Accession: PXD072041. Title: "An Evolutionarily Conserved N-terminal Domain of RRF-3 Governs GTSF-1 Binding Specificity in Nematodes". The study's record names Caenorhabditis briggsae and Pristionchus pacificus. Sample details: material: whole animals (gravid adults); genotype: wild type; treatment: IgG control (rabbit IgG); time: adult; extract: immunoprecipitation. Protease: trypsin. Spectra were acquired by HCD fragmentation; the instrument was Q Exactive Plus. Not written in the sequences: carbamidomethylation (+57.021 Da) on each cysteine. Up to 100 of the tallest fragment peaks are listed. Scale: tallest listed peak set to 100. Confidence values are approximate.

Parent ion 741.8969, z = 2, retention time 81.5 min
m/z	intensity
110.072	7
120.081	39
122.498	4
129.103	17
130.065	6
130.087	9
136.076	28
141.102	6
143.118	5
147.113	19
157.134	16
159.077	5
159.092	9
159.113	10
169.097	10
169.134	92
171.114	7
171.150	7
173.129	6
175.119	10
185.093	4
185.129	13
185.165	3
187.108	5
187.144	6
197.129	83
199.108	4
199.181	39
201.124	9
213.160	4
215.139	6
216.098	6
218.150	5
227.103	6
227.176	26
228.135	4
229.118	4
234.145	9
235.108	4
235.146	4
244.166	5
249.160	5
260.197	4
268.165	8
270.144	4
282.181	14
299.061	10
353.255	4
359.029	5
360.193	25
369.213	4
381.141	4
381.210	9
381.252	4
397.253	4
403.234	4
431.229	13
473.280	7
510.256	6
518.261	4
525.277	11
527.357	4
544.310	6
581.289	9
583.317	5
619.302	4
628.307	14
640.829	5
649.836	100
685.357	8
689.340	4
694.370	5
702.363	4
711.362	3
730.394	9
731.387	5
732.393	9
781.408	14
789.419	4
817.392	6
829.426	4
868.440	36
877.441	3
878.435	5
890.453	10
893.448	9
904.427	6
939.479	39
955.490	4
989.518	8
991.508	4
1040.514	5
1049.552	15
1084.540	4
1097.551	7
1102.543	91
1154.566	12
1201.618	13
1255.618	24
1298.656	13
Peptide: LAPVYASSLAEFSK (99%)
Modified residues: none; Chemical formula: C69H107N15O21; Calculated mass: 1481.7766 Da; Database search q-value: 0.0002; Protein match: G protein-coupled receptor (WBGene00096206, A0A2A6CJ95); Organism: Pristionchus pacificus
Fragment ions: 120.081 imm F, 129.103 y(1)-H2O, 130.087 y(1)-NH3, 136.076 imm Y, 141.102 int(AP-CO), 147.113 y(1), 157.134 a(2), 159.077 int(AS), 169.097 int(AP), 169.134 int(PV-CO), 173.129 int(SL-CO), 185.129 b(2), 197.129 int(PV), 201.124 int(SL), 234.145 y(2), 235.108 int(YA), 268.165 int(APV), 282.181 b(3), 353.255 a(4), 360.193 int(PVY), 381.210 y(3), 381.252 b(4), 431.229 int(APVY), 510.256 y(4), 518.261 int(PVYAS), 544.310 b(5), 581.289 y(5), 640.829 y(12)-H2O(2+), 649.836 y(12)(2+), 685.357 y(13)(2+), 694.370 y(6), 781.408 y(7), 789.419 b(8), 868.440 y(8), 939.479 y(9), 1084.540 y(10)-H2O, 1102.543 y(10), 1201.618 y(11), 1298.656 y(12)